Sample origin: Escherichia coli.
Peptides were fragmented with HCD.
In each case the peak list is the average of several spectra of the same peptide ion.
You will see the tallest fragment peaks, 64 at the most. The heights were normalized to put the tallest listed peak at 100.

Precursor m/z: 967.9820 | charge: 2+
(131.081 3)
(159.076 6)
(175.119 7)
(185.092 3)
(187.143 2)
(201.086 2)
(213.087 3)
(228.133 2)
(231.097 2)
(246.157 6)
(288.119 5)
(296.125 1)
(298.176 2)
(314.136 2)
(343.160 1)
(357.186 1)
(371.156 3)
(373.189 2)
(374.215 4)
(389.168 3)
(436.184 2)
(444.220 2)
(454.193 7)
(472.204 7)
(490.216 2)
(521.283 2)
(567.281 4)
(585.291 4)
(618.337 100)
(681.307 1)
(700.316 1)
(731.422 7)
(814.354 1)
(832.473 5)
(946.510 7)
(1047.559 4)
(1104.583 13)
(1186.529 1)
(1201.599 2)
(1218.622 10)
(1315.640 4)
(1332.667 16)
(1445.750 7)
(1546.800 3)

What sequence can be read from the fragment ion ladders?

Precursor at m/z 967.9820 and 2+, hence neutral mass 1933.949 Da.

For the y series, read from the C-terminus and start from water plus a proton (19.018):
y1 175.119: +156.101 = R
y2 246.157: +71.038 = A
y3 374.215: +128.058 = Q
y4 521.283: +147.068 = F
y5 618.337: +97.054 = P
y6 731.422: +113.085 = L/I
y7 832.473: +101.051 = T
y8 946.510: +114.037 = N
y9 1047.559: +101.049 = T
y10 1104.583: +57.024 = G
y11 1218.622: +114.039 = N
y12 1332.667: +114.045 = N
y13 1445.750: +113.083 = L/I
y14 1546.800: +101.050 = T
Gap from the last y ion to MH+: 388.16 = an open gap

b series, read from the N-terminus, starting from a proton (1.007):
b2 159.076: +158.069 = possibly A + S, or G + T (order not shown)
b3 288.119: +129.043 = E
b4 389.168: +101.049 = T
b5 490.216: +101.048 = T

That gives [158.069 Da]ETTLNNGTNTLPFQAR; these steps do not settle the rest. Any L could be I.

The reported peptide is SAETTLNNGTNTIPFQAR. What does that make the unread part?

- SA: calculated 158.069, observed 158.069
Whole peptide: calculated 1933.949 Da, measured 1933.949.

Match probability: 99%
Explained peaks:
a2+ 131.081
b2+ 159.076
y1+ 175.119
int(AE) 201.086
int(ET-H2O) 213.087
int(LN) 228.133
int(ET) 231.097
y2+ 246.157
b3+ 288.119
y3-NH3+ 357.186
b4-H2O+ 371.156
int(PFQ) 373.189
y3+ 374.215
b4+ 389.168
int(PFQA) 444.220
b5-H2O+ 472.204
b5+ 490.216
y4+ 521.283
b6-H2O+ 585.291
y5+ 618.337
b7-NH3+ 700.316
y6+ 731.422
b8-NH3+ 814.354
y7+ 832.473
y8+ 946.510
y9+ 1047.559
y10+ 1104.583
b12-H2O+ 1186.529
y11-NH3+ 1201.599
y11+ 1218.622
y12-NH3+ 1315.640
y12+ 1332.667
y13+ 1445.750
y14+ 1546.800